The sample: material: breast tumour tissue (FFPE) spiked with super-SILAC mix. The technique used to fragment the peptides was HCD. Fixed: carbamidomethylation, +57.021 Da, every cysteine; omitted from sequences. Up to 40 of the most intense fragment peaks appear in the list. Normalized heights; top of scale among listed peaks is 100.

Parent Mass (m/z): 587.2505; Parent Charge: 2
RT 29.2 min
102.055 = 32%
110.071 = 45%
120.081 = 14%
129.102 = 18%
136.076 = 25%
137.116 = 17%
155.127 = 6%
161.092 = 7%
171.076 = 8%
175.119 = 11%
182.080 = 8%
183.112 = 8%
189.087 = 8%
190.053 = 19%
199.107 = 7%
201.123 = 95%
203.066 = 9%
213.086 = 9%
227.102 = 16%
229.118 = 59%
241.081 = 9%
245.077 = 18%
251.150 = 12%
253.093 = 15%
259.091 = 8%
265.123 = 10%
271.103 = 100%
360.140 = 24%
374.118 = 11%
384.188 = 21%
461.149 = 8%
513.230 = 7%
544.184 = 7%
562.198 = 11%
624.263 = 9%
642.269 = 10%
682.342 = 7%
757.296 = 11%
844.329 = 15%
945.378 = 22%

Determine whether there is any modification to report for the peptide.
Negative.

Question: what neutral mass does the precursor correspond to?
First m/z − 1.00728, then × 2: 1172.486 Da.

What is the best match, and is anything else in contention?
VETSDEEIHD (confident, 99%)

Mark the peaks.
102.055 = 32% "imm E"
110.071 = 45% "imm H"
120.081 = 14% "none"
129.102 = 18% "none"
136.076 = 25% "none"
137.116 = 17% "none"
155.127 = 6% "none"
161.092 = 7% "internal-TS-CO"
171.076 = 8% "internal-TS-H2O"
175.119 = 11% "none"
182.080 = 8% "none"
183.112 = 8% "none"
189.087 = 8% "internal-TS"
190.053 = 19% "none"
199.107 = 7% "none"
201.123 = 95% "a2"
203.066 = 9% "internal-SD"
213.086 = 9% "none"
227.102 = 16% "none"
229.118 = 59% "b2"
241.081 = 9% "internal-EE-H2O"
245.077 = 18% "internal-DE"
251.150 = 12% "internal-IH"
253.093 = 15% "y2-H2O"
259.091 = 8% "internal-EE"
265.123 = 10% "none"
271.103 = 100% "y2"
360.140 = 24% "none"
374.118 = 11% "internal-DEE"
384.188 = 21% "y3"
461.149 = 8% "internal-SDEE"
513.230 = 7% "y4"
544.184 = 7% "none"
562.198 = 11% "none"
624.263 = 9% "y5-H2O"
642.269 = 10% "y5"
682.342 = 7% "none"
757.296 = 11% "y6"
844.329 = 15% "y7"
945.378 = 22% "y8"